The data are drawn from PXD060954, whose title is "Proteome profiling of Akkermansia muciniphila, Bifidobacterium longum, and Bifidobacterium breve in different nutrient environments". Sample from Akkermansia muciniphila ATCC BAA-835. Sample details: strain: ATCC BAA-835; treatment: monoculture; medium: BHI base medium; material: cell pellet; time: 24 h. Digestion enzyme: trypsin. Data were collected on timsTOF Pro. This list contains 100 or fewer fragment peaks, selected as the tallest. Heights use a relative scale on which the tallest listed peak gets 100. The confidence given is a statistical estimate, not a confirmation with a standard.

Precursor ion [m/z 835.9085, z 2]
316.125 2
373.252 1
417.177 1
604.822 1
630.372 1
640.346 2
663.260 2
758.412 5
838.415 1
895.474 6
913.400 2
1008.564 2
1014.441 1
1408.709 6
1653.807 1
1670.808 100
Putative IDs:
1. FDEAAELHEQQVVR (very high)
Chemical formula: C72H111N21O25 | Monoisotopic mass: 1669.8060 Da | Error: -2.1 ppm | Matched intensity: 94% | Backbone bonds with an ion: 7 of 13 | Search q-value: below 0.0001 | Order taken from the database: F1-D2, A5-E6, E9-Q11, V12-R14
Marked peaks:
373.25: y3
604.82: y10²⁺
640.35: y11²⁺
663.26: b6
758.41: y6
895.47: y7
913.40: b8
1008.56: y8
1408.71: y12
1670.81: precursor